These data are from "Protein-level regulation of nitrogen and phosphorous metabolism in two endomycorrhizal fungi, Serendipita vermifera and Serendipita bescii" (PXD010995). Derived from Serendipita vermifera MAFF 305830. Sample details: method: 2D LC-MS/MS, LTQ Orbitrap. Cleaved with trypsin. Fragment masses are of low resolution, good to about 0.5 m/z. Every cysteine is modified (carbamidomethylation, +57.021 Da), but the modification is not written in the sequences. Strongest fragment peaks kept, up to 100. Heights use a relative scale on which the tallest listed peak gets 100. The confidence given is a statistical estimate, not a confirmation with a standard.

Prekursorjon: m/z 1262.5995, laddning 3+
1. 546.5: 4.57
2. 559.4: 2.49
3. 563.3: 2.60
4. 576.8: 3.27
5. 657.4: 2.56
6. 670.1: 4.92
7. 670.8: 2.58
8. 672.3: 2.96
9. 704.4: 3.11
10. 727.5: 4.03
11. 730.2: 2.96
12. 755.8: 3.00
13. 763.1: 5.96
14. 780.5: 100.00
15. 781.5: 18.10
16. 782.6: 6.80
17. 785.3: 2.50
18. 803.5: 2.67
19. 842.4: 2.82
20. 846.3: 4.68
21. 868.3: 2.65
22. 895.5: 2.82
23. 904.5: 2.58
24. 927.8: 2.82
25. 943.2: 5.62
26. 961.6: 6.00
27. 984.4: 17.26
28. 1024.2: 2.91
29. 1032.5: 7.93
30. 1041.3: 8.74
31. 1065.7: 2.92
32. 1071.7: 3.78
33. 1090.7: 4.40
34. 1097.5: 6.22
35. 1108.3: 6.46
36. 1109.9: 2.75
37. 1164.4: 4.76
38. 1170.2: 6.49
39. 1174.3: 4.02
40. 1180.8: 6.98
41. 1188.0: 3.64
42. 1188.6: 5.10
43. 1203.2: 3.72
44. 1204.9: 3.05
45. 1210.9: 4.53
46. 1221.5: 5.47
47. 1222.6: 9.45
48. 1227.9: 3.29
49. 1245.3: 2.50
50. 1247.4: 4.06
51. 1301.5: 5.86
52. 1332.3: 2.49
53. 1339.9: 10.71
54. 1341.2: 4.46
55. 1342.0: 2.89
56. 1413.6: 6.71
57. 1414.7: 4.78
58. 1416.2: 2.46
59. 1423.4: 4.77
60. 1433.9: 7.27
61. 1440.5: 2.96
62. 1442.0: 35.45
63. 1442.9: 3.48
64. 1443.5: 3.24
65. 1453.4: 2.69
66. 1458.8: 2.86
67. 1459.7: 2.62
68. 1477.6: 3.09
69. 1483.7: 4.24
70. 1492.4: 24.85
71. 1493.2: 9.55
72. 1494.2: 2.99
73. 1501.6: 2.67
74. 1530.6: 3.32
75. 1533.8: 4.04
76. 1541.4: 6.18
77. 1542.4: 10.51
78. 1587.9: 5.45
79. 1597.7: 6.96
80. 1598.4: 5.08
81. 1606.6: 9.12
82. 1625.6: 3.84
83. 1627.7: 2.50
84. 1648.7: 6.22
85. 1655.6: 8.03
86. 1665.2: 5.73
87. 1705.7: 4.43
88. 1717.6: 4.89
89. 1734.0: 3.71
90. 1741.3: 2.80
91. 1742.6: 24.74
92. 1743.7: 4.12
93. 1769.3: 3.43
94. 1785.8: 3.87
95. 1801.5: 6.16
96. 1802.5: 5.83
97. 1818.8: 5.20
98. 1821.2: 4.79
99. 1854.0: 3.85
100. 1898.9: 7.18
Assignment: TPDYVQVTGFIQQDLINIDATDSGGELDPHGADQR
Confidence in the match: secure
Precursor error: -1.3 ppm
Intensity explained: 42%
Protein match: Macrofage activating glycoprotein (M408DRAFT_332704, A0A0C2W8Q9)
Precursor neutral mass: 3784.777 Da
Fragment matches: y(7)+ at 780.5, y(8)+ at 895.5, y(16)+ at 1625.6, y(19)++ at 984.4, y(20)++ at 1041.3, y(21)++ at 1097.5, y(25)++ at 1339.9, y(27)++ at 1442.0, y(28)++ at 1492.4, y(31)++ at 1655.6, b(6)+ at 704.4, b(7)+ at 803.5, b(8)+ at 904.5, b(11)+ at 1221.5, b(33)++ at 1742.6, y(7)+ iso1 at 781.5